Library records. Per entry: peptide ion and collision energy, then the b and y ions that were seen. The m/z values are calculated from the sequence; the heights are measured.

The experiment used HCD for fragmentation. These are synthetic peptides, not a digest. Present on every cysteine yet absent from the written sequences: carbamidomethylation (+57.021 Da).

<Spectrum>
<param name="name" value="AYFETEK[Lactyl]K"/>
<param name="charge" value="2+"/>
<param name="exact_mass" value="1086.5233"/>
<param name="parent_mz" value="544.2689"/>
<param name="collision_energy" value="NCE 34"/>
<x>147.113 235.108 347.229 382.176 427.219 476.271 508.750 577.319 706.362 853.430 1016.494</x>
<abundance>2488 3479 4917 302 273 944 61 5640 4509 10000 490</abundance>
<ion>"y1+" "b2+" "y2+" "b3+" "y6++" "y3+" "y7++" "y4+" "y5+" "y6+" "y7+"</ion>
</Spectrum>

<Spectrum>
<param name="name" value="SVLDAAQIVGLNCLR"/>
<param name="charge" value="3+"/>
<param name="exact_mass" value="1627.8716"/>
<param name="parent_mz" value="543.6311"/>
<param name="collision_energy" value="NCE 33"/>
<x>175.119 187.108 288.203 300.192 338.184 415.219 416.229 448.234 486.256 557.293 562.277 675.361 685.352 732.382 798.436 831.451 944.535 1072.593 1143.630</x>
<abundance>1184 1709 337 271 149 383 146 547 634 678 2379 1164 947 10000 400 4636 1470 563 182</abundance>
<ion>"y1+" "b2+" "y2+" "b3+" "y5++" "b4+" "y7++" "y3+" "b5+" "b6+" "y4+" "y5+" "b7+" "y6+" "b8+" "y7+" "y8+" "y9+" "y10+"</ion>
</Spectrum>

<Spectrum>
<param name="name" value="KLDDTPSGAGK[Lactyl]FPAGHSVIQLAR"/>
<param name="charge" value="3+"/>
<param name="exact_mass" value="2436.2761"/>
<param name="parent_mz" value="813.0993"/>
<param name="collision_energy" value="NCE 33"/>
<x>175.119 357.213 462.275 472.240 487.299 490.785 574.830 600.383 648.365 699.451 786.483 933.005 980.564 1051.601 1142.569 1148.653 1295.722</x>
<abundance>5029 1497 1216 971 1072 1172 3110 1515 1581 864 3406 3354 2123 1456 1362 10000 2133</abundance>
<ion>"y1+" "b3+" "y8++" "b4+" "y4+" "y9++" "y11++" "y5+" "y12++" "y6+" "y7+" "y18++" "y9+" "y10+" "b11+" "y11+" "y12+"</ion>
</Spectrum>

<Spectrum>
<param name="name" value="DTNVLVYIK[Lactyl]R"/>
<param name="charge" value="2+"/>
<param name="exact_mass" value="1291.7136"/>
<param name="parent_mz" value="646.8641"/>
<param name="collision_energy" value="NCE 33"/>
<x>175.119 217.082 331.125 430.193 488.319 651.382 750.451 863.535 962.603</x>
<abundance>8218 790 5190 2913 1492 5249 6455 10000 1510</abundance>
<ion>"y1+" "b2+" "b3+" "b4+" "y3+" "y4+" "y5+" "y6+" "y7+"</ion>
</Spectrum>

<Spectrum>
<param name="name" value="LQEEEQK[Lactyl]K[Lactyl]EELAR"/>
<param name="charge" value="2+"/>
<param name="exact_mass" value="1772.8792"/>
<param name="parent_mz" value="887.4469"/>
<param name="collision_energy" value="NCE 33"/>
<x>175.119 242.150 246.156 359.240 371.193 488.283 500.235 617.325 817.441 957.452 1017.557 1145.616 1274.659 1403.701 1532.744</x>
<abundance>5513 10000 3538 4307 3035 3250 773 6797 8682 992 8657 6113 7559 6333 9736</abundance>
<ion>"y1+" "b2+" "y2+" "y3+" "b3+" "y4+" "b4+" "y5+" "y6+" "b7+" "y7+" "y8+" "y9+" "y10+" "y11+"</ion>
</Spectrum>